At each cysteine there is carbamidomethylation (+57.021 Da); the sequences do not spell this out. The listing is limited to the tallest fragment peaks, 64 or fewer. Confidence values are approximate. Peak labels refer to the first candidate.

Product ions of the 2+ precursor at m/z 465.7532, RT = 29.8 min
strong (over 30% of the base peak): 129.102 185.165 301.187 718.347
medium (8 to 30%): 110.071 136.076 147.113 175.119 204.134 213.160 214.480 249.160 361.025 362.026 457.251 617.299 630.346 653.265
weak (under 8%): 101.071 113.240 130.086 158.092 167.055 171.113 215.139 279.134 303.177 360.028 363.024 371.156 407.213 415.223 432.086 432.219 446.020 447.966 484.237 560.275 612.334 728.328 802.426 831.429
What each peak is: 101.071 Imm-Q | 158.092 y1-NH3 | 175.119 y1 | 185.165 a2 | 213.160 b2 | 215.139 internal-IT | 303.177 y3 | 407.213 y8-H2O++ | 432.219 y4 | 560.275 y5 | 617.299 y6 | 718.347 y7 | 831.429 y8
Best match: VITGQEAGR [99%]
Mods: none | Formula: C38H67N13O14 | Precursor mass error: -1.3 ppm | Explained intensity: 49% | Cleavages seen: 7 of 8 | Taxon: Mus musculus | Observed mass: 929.492 Da | Residues the ladder does not order: A7-G8

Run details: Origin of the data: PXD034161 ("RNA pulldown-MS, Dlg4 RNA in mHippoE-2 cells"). The sample material stems from Mus musculus. Sample details: strain: mHippoE-2; material: hippocampal cell line lysate; extract: RNA pulldown, streptavidin-agarose, biotin elution. Peptides were generated by digestion with trypsin. The mass spectrometer used for acquisition was Q Exactive HF.